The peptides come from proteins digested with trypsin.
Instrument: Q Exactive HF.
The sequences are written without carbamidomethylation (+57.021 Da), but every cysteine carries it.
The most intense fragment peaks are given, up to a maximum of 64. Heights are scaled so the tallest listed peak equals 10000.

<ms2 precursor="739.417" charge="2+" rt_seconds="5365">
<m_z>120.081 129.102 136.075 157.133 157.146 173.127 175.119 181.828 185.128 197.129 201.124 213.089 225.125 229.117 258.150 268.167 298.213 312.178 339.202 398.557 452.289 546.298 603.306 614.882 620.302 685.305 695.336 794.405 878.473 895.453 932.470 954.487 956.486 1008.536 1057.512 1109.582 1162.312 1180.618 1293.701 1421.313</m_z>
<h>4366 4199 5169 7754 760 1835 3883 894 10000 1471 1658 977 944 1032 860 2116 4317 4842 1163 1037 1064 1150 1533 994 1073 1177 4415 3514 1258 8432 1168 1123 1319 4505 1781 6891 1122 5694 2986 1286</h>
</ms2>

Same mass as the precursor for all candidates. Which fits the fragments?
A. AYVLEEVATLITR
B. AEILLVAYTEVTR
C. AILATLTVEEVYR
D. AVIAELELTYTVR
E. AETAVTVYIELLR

C, peptide AILATLTVEEVYR. Matched b and y ions stand at 1 for A, 1 for B, 10 for C, 1 for D and 1 for E.

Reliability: 99%
Fragment ions:
- 175.119: y1
- 695.336: y5
- 794.405: y6
- 895.453: y7
- 1008.536: y8
- 1109.582: y9
- 1180.618: y10
- 1293.701: y11
- 185.128: b2
- 298.213: b3
- 452.289: b5-18
- 157.133: a2
- 173.127: internal TV-28
- 201.124: internal TV
- 229.117: internal VE
- 136.075: Y immonium